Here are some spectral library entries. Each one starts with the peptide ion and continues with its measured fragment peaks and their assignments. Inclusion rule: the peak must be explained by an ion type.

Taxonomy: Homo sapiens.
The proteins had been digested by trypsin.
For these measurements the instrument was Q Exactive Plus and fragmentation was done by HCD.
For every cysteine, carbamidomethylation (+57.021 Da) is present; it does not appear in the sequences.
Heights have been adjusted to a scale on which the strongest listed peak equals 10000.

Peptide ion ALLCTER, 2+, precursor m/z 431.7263
- 133.043/1592 <Imm-C(cam)>
- 157.134/6158 <a2>
- 158.092/2305 <y1-17>
- 175.119/10000 <y1>
- 185.129/2734 <b2>
- 274.121/1059 <y4-18^2>
- 405.210/1759 <y3>
- 565.241/4950 <y4>
- 678.325/6095 <y5>
Match probability: 95%

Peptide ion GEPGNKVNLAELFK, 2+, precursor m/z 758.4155
- 120.081/6528 <Imm-F>
- 127.087/806 <internal PG-28>
- 129.103/8564 <y1-18>
- 130.087/3479 <y1-17>
- 147.113/6523 <y1>
- 155.082/2279 <internal PG>
- 159.076/2593 <a2>
- 187.072/1802 <b2>
- 200.139/811 <internal NL-28>
- 201.088/751 <internal AE>
- 228.135/1338 <internal NL>
- 269.125/3054 <internal PGN>
- 276.172/1008 <y2-18>
- 294.182/6064 <y2>
- 397.220/3264 <internal PGNK>
- 407.266/2610 <y3>
- 496.290/1311 <internal PGNKV>
- 536.311/1421 <y4>
- 607.345/1611 <y5>
- 616.854/809 <y11^2>
- 656.869/2078 <y12-17^2>
- 665.383/10000 <y12^2>
- 720.436/742 <y6>
- 834.475/3074 <y7>
- 933.543/3345 <y8>
- 1061.643/1035 <y9>
- 1109.562/947 <b11>
- 1232.695/896 <y11>
Match probability: 99%

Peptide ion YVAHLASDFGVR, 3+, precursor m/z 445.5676
- 120.081/4565 <Imm-F>
- 129.103/1488 <internal GV-28>
- 136.076/10000 <Imm-Y>
- 157.098/311 <internal GV>
- 158.093/894 <y1-17>
- 175.119/3442 <y1>
- 181.109/1068 <internal AH-28>
- 209.104/3491 <internal AH>
- 223.156/801 <internal HL-28>
- 235.144/2510 <a2>
- 251.150/989 <internal HL>
- 263.139/299 <b2>
- 274.188/327 <y2>
- 308.172/1453 <internal VAH>
- 314.183/495 <y3-17>
- 322.188/1283 <internal AHL>
- 331.209/2478 <y3>
- 443.242/608 <a4>
- 461.254/282 <y4-17>
- 471.236/773 <b4>
- 478.279/4292 <y4>
- 501.261/616 <y9^2>
- 584.320/311 <b5>
- 593.305/699 <y5>
- 680.338/1888 <y6>
- 751.374/2698 <y7>
- 864.459/2175 <y8>
Match probability: 99%

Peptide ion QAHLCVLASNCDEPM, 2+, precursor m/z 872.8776
- 133.043/327 <Imm-C(cam)>
- 150.059/742 <y1>
- 202.082/216 <internal SN>
- 245.077/211 <internal DE>
- 247.112/10000 <y2>
- 251.151/221 <internal HL>
- 275.081/268 <internal NC>
- 276.065/436 <internal CD>
- 320.136/200 <b3-17>
- 337.163/501 <b3>
- 390.107/197 <internal NCD>
- 405.108/495 <internal CDE>
- 433.222/279 <b4-17>
- 450.248/455 <b4>
- 477.141/274 <internal SNCD>
- 593.251/487 <b5-17>
- 610.277/629 <b5>
- 681.354/245 <a6>
- 691.336/233 <b6-18>
- 692.319/707 <b6-17>
- 709.347/960 <b6>
- 794.433/227 <a7>
- 804.418/267 <b7-18>
- 805.404/754 <b7-17>
- 822.429/1050 <b7>
- 875.456/220 <b8-18>
- 876.445/518 <b8-17>
- 893.467/850 <b8>
- 962.495/204 <b9-18>
- 980.501/262 <b9>
- 1077.522/184 <b10-17>
- 1352.584/341 <b12-17>
- 1369.610/176 <b12>
- 1480.636/285 <b13-18>
- 1481.629/461 <b13-17>
- 1498.644/573 <b13>
Match probability: 99%